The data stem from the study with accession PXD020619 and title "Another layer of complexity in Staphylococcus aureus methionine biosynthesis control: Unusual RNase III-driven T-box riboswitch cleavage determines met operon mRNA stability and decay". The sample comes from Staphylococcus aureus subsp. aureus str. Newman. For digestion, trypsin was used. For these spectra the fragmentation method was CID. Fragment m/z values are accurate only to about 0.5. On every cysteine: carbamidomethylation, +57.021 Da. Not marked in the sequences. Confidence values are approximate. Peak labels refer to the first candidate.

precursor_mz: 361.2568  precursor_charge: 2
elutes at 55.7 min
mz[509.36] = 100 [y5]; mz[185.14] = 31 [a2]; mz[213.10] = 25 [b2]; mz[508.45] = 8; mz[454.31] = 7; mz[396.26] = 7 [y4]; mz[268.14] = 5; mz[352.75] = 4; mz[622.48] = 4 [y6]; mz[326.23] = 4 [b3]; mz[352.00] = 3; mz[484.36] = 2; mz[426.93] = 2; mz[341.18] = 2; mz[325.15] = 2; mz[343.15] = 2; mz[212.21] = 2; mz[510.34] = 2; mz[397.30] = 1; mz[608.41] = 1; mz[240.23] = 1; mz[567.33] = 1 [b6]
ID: VILAIGK[Label:13C(6)15N(2)]
ID confidence: 99%
PTMs: a heavy SILAC label on K7
Elemental formula: C28[13C]6H64N6[15N]2O8
Mass error: +0.2 ppm
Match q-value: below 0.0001
Measured neutral mass: 720.499 Da